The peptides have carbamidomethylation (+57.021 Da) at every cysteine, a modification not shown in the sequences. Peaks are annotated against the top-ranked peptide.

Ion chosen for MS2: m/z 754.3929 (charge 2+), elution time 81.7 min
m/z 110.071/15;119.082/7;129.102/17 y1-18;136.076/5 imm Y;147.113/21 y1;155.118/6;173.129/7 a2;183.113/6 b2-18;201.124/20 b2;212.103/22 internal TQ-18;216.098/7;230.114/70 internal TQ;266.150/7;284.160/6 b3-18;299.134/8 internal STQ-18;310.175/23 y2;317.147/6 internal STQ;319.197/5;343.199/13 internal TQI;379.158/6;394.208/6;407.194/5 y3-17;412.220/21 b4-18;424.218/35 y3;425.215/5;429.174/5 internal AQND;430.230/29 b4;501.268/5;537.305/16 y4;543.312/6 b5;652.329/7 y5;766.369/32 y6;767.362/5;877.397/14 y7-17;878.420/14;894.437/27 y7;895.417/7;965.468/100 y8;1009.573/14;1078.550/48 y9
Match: LSTQIAQNDINYK
Match confidence: 99%
Modifications: none; Explained intensity: 84%; Bonds covered: 10 of 12; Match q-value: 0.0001; Species: Helicobacter pylori

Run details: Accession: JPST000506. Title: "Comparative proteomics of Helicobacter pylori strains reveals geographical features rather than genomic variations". The sample: organism: Helicobacter pylori. Protein digestion was performed with trypsin.